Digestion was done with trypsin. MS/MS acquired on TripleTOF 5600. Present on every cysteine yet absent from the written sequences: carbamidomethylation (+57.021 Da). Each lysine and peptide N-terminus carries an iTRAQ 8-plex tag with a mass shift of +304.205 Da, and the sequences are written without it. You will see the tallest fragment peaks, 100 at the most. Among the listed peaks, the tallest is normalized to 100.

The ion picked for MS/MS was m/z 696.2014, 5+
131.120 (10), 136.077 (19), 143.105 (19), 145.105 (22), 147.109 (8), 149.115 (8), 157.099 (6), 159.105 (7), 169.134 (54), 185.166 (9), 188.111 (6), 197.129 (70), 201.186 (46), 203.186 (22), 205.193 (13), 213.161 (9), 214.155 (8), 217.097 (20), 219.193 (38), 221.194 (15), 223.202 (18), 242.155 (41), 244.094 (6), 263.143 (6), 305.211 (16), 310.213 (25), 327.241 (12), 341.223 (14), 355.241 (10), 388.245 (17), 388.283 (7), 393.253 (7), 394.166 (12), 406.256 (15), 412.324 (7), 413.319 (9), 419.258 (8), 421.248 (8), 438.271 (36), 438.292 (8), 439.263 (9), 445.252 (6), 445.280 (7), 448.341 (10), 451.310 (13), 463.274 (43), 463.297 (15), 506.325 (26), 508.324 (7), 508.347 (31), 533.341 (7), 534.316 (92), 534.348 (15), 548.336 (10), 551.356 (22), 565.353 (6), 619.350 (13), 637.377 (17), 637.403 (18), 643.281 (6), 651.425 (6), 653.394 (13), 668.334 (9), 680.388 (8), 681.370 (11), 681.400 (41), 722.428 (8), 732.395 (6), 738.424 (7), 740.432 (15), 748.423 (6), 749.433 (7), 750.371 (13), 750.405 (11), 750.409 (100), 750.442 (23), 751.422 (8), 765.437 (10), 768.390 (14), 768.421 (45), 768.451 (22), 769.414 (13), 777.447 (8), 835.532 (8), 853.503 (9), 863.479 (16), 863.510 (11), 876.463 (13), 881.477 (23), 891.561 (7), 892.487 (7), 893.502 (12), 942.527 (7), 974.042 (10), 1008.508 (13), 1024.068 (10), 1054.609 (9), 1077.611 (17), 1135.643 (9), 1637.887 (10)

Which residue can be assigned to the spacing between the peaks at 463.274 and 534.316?
Delta = 71.042; match: alanine (A) (residue mass 71.037).

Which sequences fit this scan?
TGAFSIPVIQIVYETLKDQQEGK (0.99)

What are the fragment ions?
451.310 y1; 508.347 y2; 637.377 y3; 765.437 y4; 893.502 y5; 1008.508 y6; 777.447 y8^2; 892.487 y10^2; 974.042 y11^2; 406.256 b1; 463.274 b2; 534.316 b3; 681.400 b4; 768.421 b5; 1077.611 b8; 748.423 y4-NH3; 876.463 y5-NH3; 768.451 y8-H2O^2; 1637.887 y9-NH3; 1135.643 y14-NH3^2; 445.280 b2-H2O; 750.409 b5-H2O; 863.479 b6-H2O; 506.325 a3; 438.271 int PVIQ; 136.077 immonium Y; 305.211 tag ion

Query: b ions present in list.
b1, b2, b3, b4, b5 and b8.